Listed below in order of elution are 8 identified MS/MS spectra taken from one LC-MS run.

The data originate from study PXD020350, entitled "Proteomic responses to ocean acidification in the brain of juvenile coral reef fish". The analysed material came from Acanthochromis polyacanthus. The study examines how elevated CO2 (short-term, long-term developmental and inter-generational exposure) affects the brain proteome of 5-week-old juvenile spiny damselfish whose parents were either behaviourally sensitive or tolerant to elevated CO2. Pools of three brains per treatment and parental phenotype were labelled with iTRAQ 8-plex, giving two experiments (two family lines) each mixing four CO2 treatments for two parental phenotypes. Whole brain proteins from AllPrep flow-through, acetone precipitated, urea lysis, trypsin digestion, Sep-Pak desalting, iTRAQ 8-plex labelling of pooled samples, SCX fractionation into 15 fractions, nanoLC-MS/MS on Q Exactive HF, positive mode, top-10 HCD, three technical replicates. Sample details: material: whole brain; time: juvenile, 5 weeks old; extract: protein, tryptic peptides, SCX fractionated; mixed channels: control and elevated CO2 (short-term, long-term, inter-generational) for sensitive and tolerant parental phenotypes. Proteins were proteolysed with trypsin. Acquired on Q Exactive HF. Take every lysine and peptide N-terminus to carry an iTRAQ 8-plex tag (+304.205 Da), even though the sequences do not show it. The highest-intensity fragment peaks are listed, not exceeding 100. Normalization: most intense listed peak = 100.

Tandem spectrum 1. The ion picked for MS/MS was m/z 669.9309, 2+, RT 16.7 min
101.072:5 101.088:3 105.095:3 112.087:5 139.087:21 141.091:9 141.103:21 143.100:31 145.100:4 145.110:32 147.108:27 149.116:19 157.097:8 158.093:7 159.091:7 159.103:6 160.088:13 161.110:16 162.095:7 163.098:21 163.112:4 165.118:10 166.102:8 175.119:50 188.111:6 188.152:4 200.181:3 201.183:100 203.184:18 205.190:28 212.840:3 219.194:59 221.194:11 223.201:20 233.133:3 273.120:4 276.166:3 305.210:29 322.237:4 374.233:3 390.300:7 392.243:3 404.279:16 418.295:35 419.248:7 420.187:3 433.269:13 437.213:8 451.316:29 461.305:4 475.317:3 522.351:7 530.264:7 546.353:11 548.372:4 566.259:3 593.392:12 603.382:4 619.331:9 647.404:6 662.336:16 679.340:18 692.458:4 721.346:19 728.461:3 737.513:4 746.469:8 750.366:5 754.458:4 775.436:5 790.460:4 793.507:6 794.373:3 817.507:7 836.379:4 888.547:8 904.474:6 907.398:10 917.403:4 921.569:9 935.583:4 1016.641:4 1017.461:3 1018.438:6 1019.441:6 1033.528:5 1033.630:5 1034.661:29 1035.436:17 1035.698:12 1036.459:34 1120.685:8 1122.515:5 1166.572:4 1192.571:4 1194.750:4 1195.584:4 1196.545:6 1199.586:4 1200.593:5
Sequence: IQTVAAK
Conf.: 0.90
Mods: only the fixed ones
Monoisotopic mass: 1337.8492 Da
Error: -1.5 ppm
Bonds covered: 6 of 6
Species: Acanthochromis polyacanthus
Fragment matches:
101.07 immonium Q
305.21 intact tag
390.30 a1+
418.30 b1+
451.32 y1+
522.35 y2+
546.35 b2+
593.39 y3+
647.40 b3+
692.46 y4+
728.46 b4-H2O+
746.47 b4+
793.51 y5+
817.51 b5+
888.55 b6+
921.57 y6+

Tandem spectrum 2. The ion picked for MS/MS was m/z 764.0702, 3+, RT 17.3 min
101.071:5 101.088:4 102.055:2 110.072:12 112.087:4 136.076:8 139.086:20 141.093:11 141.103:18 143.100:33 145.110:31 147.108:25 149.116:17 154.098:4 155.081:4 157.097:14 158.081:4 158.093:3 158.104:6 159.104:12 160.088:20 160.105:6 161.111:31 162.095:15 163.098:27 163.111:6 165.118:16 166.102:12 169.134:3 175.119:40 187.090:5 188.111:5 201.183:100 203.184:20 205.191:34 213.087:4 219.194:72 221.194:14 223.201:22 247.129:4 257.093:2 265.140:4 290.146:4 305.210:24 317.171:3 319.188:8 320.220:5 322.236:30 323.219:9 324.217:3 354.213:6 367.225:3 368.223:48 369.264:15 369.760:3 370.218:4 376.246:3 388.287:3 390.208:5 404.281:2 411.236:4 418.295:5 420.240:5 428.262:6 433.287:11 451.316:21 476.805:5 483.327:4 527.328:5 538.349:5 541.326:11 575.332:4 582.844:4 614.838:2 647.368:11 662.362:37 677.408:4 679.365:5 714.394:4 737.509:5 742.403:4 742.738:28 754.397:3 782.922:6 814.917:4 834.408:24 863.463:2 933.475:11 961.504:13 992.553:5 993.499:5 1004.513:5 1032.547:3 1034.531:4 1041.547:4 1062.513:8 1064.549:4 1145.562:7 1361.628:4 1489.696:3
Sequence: KQSEM(ox)EVGDSFGPVR
Conf.: 0.99
Mods: oxidation on M5
Monoisotopic mass: 2289.1885 Da
Error: +0.1 ppm
Bonds covered: 11 of 14
Fragment matches:
101.07 immonium Q
102.06 immonium E
112.09 immonium R-NH3
158.09 y1-NH3+
175.12 y1+
305.21 intact tag
354.21 y3-NH3+
369.26 b1++
411.24 y4-NH3+
428.26 y4+
433.29 b2++
476.81 b3++
541.33 b4++
575.33 y5+
614.84 b5++
662.36 y6+
679.37 b6++
737.51 b1+
742.74 p-CH4SO+++
814.92 b9++
834.41 y8+
933.48 y9+
1062.51 y10+
1145.56 y11-CH4SO+
1361.63 y13-CH4SO+
1489.70 y14-CH4SO+

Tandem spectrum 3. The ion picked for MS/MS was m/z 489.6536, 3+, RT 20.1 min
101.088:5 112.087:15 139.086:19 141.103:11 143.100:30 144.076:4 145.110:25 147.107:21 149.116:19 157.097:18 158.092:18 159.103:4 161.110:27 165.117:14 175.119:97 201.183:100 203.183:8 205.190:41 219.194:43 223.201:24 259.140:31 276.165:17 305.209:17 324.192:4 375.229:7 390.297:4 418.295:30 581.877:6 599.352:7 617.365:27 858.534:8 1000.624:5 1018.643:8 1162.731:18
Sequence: LKELVTR
Conf.: 0.99
Mods: only the fixed ones
Monoisotopic mass: 1465.9442 Da
Error: -3.5 ppm
Bonds covered: 5 of 6
Species: Acanthochromis polyacanthus
Fragment matches:
112.09 immonium R-NH3
158.09 y1-NH3+
175.12 y1+
259.14 y2-NH3+
276.17 y2+
305.21 intact tag
375.23 y3+
390.30 a1+
418.30 b1+
599.35 y5-H2O+
617.37 y5+

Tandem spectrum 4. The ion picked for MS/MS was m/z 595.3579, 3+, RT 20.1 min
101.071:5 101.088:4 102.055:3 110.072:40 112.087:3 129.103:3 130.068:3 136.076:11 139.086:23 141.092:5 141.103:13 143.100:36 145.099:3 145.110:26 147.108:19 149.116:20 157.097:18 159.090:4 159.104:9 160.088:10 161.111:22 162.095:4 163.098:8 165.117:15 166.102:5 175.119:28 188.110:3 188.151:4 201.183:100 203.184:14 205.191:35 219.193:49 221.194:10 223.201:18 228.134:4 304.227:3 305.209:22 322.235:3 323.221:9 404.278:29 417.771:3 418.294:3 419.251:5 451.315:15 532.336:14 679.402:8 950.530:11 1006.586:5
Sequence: VQFVGDINKR
Conf.: 0.90
Mods: only the fixed ones
Monoisotopic mass: 1783.0566 Da
Error: -2.6 ppm
Bonds covered: 6 of 9
Fragment matches:
101.07 immonium Q
112.09 immonium R-NH3
175.12 y1+
305.21 intact tag
404.28 b1+
417.77 y4++
532.34 b2+
679.40 b3+
950.53 b6+
1006.59 y6+

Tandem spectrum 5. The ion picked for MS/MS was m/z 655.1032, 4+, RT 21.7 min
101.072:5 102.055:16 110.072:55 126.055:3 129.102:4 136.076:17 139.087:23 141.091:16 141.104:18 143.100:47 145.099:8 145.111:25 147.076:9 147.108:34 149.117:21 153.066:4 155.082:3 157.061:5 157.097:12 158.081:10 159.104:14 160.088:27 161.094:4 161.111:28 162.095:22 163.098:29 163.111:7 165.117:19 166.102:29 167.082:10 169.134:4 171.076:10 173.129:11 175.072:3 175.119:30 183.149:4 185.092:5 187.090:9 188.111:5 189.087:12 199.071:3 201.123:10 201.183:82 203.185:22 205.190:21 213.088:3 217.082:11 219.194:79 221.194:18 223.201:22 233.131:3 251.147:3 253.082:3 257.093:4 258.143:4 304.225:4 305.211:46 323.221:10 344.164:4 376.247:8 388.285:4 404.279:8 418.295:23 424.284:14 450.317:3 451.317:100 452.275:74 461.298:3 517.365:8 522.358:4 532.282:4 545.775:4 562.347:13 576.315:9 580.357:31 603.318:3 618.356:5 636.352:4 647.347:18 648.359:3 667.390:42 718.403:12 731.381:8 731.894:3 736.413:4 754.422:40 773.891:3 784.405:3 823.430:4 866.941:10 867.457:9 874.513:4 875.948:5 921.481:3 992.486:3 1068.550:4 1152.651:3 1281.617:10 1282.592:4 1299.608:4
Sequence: FPSVADRPEASTTSLSSEK
Conf.: 0.90
Mods: only the fixed ones
Monoisotopic mass: 2616.3856 Da
Error: -0.7 ppm
Bonds covered: 7 of 18
Species: Acanthochromis polyacanthus
Fragment matches:
102.06 immonium E
258.14 SVA internal
305.21 intact tag
424.28 a1+
451.32 y1+
452.28 b1+
562.35 y2-H2O+
580.36 y2+
618.36 b3-H2O+
667.39 y3+
731.38 b11++
736.41 y4-H2O+
754.42 y4+
823.43 b13-H2O++
866.94 b14-H2O++
875.95 b14++

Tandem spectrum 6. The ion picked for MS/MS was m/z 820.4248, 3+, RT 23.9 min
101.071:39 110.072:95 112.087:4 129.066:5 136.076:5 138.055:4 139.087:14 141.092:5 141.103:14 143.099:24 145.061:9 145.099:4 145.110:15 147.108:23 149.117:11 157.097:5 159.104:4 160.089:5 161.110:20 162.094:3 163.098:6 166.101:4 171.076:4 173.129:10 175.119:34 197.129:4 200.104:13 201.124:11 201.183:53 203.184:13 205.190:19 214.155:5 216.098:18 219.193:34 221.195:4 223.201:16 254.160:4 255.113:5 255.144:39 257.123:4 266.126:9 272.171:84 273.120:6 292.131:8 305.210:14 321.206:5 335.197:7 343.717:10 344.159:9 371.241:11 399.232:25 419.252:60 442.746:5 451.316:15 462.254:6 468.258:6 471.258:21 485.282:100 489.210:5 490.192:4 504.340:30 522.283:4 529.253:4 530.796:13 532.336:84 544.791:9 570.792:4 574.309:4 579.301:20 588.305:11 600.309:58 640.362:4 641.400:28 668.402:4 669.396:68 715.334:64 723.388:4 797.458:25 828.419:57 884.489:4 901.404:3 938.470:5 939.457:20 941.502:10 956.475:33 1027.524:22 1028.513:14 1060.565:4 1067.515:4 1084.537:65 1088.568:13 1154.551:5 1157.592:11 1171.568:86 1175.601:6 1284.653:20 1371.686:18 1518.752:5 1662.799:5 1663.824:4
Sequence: NLHQSGFSLSGAQIDDNVPR
Conf.: 0.99
Mods: only the fixed ones
Monoisotopic mass: 2458.2508 Da
Error: +0.7 ppm
Bonds covered: 19 of 19
Fragment matches:
101.07 immonium Q
110.07 immonium H
112.09 immonium R-NH3
129.07 GA internal
145.06 SG internal
173.13 SL-CO internal
175.12 y1+
197.13 VP internal
200.10 AQ internal
201.12 SL internal
216.10 QS internal
254.16 y2-H2O+
255.14 y2-NH3+
257.12 GAQ internal
266.13 HQ internal
272.17 y2+
273.12 QSG internal
292.13 SGF internal
305.21 intact tag
335.20 b3++
371.24 y3+
399.23 b4++
419.25 b1+
442.75 b5++
462.25 b6-H2O++
468.26 y4-NH3+
471.26 b6++
485.28 y4+
504.34 a2+
532.34 b2+
544.79 b7++
579.30 b8-H2O++
588.31 b8++
600.31 y5+
641.40 a3+
669.40 b3+
715.33 y6+
797.46 b4+
828.42 y7+
884.49 b5+
938.47 y8-H2O+
939.46 y8-NH3+
941.50 b6+
956.48 y8+
1027.52 y9+
1067.52 y10-NH3+
1084.54 y10+
1088.57 b7+
1154.55 y11-NH3+
1157.59 b8-H2O+
1171.57 y11+
1175.60 b8+
1284.65 y12+
1371.69 y13+
1518.75 y14+
1662.80 y16+

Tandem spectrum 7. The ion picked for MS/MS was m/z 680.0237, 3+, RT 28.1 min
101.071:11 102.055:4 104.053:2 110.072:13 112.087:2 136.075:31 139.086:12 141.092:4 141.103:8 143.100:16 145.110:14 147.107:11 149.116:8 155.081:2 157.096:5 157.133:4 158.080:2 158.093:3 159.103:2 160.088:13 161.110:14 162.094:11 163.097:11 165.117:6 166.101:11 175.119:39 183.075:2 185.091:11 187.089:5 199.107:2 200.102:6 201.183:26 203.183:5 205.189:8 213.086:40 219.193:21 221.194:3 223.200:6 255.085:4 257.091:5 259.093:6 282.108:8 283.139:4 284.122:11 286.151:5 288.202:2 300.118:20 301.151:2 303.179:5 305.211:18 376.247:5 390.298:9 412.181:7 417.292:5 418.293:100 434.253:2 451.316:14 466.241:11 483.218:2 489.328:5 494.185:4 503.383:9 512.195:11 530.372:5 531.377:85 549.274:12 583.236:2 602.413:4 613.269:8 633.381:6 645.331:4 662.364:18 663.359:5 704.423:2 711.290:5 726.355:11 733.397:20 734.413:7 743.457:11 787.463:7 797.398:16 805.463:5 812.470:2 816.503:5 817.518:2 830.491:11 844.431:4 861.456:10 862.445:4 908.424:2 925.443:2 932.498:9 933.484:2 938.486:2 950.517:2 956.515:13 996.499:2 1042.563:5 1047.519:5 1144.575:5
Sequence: LIPDSPDAQALM(ox)YQR
Conf.: 0.99
Mods: oxidation on M12
Monoisotopic mass: 2037.0508 Da
Error: -0.7 ppm
Bonds covered: 12 of 14
Fragment matches:
101.07 immonium Q
104.05 immonium M
112.09 immonium R-NH3
136.08 immonium Y
158.09 y1-NH3+
175.12 y1+
282.11 PDS-H2O internal
284.12 PDA internal
286.15 y2-NH3+
300.12 PDS internal
303.18 y2+
305.21 intact tag
390.30 a1+
412.18 PDAQ internal
418.29 b1+
466.24 y3+
483.22 PDAQA internal
503.38 a2+
512.20 PDSPD internal
531.38 b2+
549.27 y4-CH4SO+
583.24 PDSPDA internal
613.27 y4+
662.36 y5-CH4SO+
726.36 y5+
733.40 y6-CH4SO+
743.46 b4+
797.40 y6+
812.47 b5-H2O+
830.49 b5+
861.46 y7-CH4SO+
908.42 y7-NH3+
925.44 y7+
996.50 y8+
1042.56 b7+
1047.52 y9-CH4SO+
1144.58 y10-CH4SO+

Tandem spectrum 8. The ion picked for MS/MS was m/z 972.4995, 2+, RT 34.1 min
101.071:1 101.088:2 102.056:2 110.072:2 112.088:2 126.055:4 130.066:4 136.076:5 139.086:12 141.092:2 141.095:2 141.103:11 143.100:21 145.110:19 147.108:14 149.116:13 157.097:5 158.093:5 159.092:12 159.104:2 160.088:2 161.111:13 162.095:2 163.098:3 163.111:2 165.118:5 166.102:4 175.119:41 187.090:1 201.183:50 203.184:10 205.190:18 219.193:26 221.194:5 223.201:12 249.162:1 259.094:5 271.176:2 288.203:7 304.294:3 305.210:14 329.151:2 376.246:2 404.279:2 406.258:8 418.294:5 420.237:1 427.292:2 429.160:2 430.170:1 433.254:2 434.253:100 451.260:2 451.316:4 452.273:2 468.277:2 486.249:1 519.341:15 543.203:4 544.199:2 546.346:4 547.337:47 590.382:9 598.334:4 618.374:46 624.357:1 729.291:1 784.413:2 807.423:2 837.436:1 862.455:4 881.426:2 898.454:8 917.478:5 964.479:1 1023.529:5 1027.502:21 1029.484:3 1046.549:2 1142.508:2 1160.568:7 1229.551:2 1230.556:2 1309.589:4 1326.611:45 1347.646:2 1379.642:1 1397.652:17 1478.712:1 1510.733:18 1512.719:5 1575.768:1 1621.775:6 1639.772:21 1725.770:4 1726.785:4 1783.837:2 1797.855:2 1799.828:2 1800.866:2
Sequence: ELAPSDENWFYIR
Conf.: 0.90
Mods: only the fixed ones
Monoisotopic mass: 1942.9732 Da
Error: +5.8 ppm
Bonds covered: 12 of 12
Fragment matches:
102.06 immonium E
112.09 immonium R-NH3
136.08 immonium Y
158.09 y1-NH3+
159.09 immonium W
175.12 y1+
271.18 y2-NH3+
288.20 y2+
305.21 intact tag
406.26 a1+
429.16 PSDE internal
430.17 ENW internal
433.25 y3-H2O+
434.25 b1+
451.26 y3+
519.34 a2+
543.20 PSDEN internal
547.34 b2+
590.38 a3+
598.33 y4+
618.37 b3+
784.41 y5+
881.43 y6-NH3+
898.45 y6+
917.48 b6+
1027.50 y7+
1142.51 y8+
1160.57 b8+
1229.55 y9+
1230.56 y9+ isotope
1309.59 y10-NH3+
1326.61 y10+
1379.64 y11-H2O+
1397.65 y11+
1510.73 y12+
1639.77 b11-NH3+